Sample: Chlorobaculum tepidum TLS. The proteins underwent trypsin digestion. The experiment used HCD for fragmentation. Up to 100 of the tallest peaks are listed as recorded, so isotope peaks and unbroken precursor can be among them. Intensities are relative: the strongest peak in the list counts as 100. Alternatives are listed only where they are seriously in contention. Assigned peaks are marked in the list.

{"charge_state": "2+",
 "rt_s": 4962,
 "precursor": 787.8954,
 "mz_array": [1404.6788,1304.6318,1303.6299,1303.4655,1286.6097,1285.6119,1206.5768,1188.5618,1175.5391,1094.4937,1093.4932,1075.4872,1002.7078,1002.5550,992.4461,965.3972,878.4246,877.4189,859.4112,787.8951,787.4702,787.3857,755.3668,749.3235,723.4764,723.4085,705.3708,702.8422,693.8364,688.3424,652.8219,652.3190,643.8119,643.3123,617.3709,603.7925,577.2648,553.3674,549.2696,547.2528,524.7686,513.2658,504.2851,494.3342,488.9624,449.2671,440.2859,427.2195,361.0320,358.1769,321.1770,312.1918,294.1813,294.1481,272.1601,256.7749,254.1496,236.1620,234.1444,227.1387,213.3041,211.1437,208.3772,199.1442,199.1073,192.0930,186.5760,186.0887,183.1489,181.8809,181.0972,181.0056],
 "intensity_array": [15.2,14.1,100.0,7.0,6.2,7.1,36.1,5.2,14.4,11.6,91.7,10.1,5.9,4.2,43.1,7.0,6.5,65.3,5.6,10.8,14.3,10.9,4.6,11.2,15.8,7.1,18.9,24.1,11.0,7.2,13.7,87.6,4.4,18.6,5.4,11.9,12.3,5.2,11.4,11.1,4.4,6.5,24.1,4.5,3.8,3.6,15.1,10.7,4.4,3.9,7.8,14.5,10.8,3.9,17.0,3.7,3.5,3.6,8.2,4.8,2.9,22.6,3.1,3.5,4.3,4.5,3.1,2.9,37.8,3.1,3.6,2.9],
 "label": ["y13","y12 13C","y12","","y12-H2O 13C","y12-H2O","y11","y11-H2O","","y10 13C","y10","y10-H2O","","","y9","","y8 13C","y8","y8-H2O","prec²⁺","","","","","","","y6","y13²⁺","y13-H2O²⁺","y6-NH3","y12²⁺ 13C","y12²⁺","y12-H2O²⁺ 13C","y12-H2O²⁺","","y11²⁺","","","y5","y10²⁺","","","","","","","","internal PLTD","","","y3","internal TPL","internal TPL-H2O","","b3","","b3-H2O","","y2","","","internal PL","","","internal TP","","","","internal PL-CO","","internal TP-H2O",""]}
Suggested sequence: AVTPLTDGDRPMSSK
Reliability: high, 99%
Theoretical neutral mass: 1573.7770 Da
Cleavages seen: 10 of 14
Protein: Porin domain-containing protein (CT0893, Q8KE01)
Location: 319-333
Observed mass: 1573.776 Da
Peptide ends: one end was not made by the enzyme
Residues the ladder does not order: A1-V2, G8-D9, P11-M12, S14-K15